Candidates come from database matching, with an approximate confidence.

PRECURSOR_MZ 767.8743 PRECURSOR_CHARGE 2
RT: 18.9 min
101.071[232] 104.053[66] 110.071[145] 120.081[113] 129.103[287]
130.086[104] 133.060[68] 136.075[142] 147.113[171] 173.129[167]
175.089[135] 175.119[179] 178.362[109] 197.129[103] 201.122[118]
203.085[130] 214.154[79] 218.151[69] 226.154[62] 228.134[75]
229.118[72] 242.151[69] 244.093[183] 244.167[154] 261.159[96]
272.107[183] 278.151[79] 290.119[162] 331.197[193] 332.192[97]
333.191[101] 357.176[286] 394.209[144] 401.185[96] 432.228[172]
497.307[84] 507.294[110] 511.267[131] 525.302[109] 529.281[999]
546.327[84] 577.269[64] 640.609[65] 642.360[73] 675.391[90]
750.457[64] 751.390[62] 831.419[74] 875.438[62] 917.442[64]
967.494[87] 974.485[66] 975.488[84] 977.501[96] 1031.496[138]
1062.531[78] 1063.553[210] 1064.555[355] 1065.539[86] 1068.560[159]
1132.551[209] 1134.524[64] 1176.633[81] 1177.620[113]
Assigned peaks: 147.113 [y_1 +K], 278.151 [y_2 +M], 432.228 [y_4 +PG], 529.281 [y_5 +P], 642.360 [y_6 +L], 917.442 [y_8 +M[Oxidation]Q], 974.485 [y_9 +G], 1031.496 [y_10 +G], 1132.551 [y_11 +T], 203.085 [b_2 +MA], 290.119 [b_3 +S], 129.103 [y_1-H2O], 130.086 [y_1-NH3], 272.107 [b_3-H2O], 175.089 [a_2], 101.071 [imm. Q], 104.053 [imm. M]
Peptide: MASITGGM[Oxidation]QLPPGMK, near certain, 99%
PTMs: oxidation on M8
Calculated mass: 1533.7353 Da
Error: -0.8 ppm
Intensity explained: 38%
From protein: Nucleoid-associated protein VC_1055 (VC_1055, Q9KT50)
Order not shown by the fragments: M1-A2, M8-Q9, P12-G13

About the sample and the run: Sampled organism(s): Vibrio cholerae O1 biovar El Tor str. N16961. Sample conditions: strain: N16961; material: membrane fraction; fraction: gel band 10. Digest: trypsin. The instrument in this experiment was Orbitrap Fusion Lumos.